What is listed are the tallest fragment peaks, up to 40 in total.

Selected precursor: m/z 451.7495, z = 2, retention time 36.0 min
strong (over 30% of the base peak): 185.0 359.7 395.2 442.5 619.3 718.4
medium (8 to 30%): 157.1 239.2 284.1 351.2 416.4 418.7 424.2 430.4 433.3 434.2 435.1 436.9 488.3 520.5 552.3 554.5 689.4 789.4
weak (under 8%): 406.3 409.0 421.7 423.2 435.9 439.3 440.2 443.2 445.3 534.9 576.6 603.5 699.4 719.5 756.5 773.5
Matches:
1. IAVMHFGK (confidence 99%)
Mods: none; Calculated mass: 901.4844 Da; Mass error: +0.1 ppm; Matched intensity: 69%; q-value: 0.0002; From protein: Oligopeptide ABC transporter, ATP-binding protein (oppF, A0A0H3KBU5); Species: Staphylococcus aureus; Stretches of unproven order: none
Peak identities: 157.1 a2 | 185.0 b2 | 284.1 b3 | 351.2 y3 | 359.7 y6++ | 395.2 y7++ | 442.5 precursor-H2O++ | 488.3 y4 | 552.3 b5 | 619.3 y5 | 699.4 b6 | 718.4 y6 | 719.5 y6 iso1 | 756.5 b7 | 789.4 y7

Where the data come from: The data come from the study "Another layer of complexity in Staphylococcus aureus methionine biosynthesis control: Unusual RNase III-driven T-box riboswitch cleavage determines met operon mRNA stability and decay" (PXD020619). Biological source: Staphylococcus aureus subsp. aureus str. Newman. Enzyme: trypsin. The spectra were recorded with CID fragmentation. Fragment masses are of low resolution, good to about 0.5 m/z.